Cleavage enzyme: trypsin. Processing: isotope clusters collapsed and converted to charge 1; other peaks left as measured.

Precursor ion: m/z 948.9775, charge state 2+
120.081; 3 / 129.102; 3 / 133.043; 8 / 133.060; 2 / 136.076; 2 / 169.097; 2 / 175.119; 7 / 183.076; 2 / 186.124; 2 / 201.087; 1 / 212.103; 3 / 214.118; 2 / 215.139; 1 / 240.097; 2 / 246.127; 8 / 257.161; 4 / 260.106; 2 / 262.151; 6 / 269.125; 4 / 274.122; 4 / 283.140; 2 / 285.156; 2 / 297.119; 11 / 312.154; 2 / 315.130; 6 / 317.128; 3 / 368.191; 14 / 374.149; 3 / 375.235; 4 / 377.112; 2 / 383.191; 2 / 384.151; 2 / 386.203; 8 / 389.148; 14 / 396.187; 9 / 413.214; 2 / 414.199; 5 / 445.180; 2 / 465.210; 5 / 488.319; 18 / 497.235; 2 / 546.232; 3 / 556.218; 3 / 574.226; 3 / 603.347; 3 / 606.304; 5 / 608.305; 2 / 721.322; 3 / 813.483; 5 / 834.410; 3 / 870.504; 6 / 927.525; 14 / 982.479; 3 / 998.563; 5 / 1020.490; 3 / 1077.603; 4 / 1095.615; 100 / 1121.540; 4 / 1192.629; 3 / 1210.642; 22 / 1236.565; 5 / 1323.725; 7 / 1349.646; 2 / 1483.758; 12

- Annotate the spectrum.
  m/z 133.043: immonium C(cam)
m/z 169.097: int(PA)
m/z 175.119: y1
m/z 183.076: b2-H2O
m/z 201.087: b2
m/z 212.103: int(GGP)
m/z 214.118: int(GGV)
m/z 240.097: b3-H2O
m/z 246.127: int(C(+57.02)I-CO)
m/z 260.106: int(VC(+57.02))
m/z 262.151: y2
m/z 274.122: int(C(+57.02)I)
m/z 283.140: int(PAGG)
m/z 285.156: int(AGGV)
m/z 297.119: b4-H2O
m/z 315.130: b4
m/z 317.128: int(GVC(+57.02))
m/z 374.149: int(GGVC(+57.02))
m/z 375.235: y3
m/z 383.191: int(GPLD)
m/z 386.203: a5
m/z 389.148: int(C(+57.02)ID)
m/z 396.187: b5-H2O
m/z 414.199: b5
m/z 488.319: y4
m/z 546.232: a6
m/z 556.218: b6-H2O
m/z 574.226: b6
m/z 603.347: y5
m/z 813.483: y7
m/z 870.504: y8
m/z 927.525: y9
m/z 998.563: y10
m/z 1077.603: y11-H2O
m/z 1095.615: y11
m/z 1192.629: y12-H2O
m/z 1210.642: y12
m/z 1323.725: y13
m/z 1483.758: y14

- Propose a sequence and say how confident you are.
  EAGGVC(+57.02)IDPAGGPLDLLSR 0.99

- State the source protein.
  Inositol-1-monophosphatase (LOC118264037, A0A2H1WRD3, Spodoptera frugiperda), residues 228 to 246; the same sequence is also encoded elsewhere (other genes: 1).

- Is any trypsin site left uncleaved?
  No missed sites.

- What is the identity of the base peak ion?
  The ion y11 accounts for m/z 1095.615: the last 11 residues (PAGGPLDLLSR), charge 1+.

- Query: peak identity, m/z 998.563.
  m/z 998.563 is due to y10, that is, the last 10 residues (AGGPLDLLSR), charge 1+.